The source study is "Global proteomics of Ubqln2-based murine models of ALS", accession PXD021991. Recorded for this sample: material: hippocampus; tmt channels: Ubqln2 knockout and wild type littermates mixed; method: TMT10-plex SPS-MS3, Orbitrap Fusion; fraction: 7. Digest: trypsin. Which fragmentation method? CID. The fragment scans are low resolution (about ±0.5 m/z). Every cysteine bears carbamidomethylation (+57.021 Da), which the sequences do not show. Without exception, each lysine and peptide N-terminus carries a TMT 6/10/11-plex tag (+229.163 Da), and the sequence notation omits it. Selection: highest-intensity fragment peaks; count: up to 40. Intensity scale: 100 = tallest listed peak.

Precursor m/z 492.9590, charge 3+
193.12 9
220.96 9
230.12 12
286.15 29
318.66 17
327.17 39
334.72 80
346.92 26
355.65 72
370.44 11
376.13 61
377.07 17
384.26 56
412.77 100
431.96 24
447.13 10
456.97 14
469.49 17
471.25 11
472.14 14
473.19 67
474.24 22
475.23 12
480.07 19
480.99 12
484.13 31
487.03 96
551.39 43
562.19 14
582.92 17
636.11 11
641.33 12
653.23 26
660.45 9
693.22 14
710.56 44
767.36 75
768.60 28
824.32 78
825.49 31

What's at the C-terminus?
It is lysine (K).

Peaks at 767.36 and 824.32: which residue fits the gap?
The two peaks differ by 56.96; this matches glycine (G), residue mass 57.02.

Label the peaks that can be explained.
376.13: y1, 653.23: y3, 327.17: y3++, 355.65: y4++, 334.72: b4++, 767.36: b5, 384.26: b5++, 824.32: b6, 412.77: b6++, 551.39: b8++, 472.14: y2-H2O, 473.19: y2-NH3, 693.22: y4-NH3, 487.03: precursor-H2O+++, 825.49: b6 M+1

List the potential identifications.
1. FPPPVGYNK: confident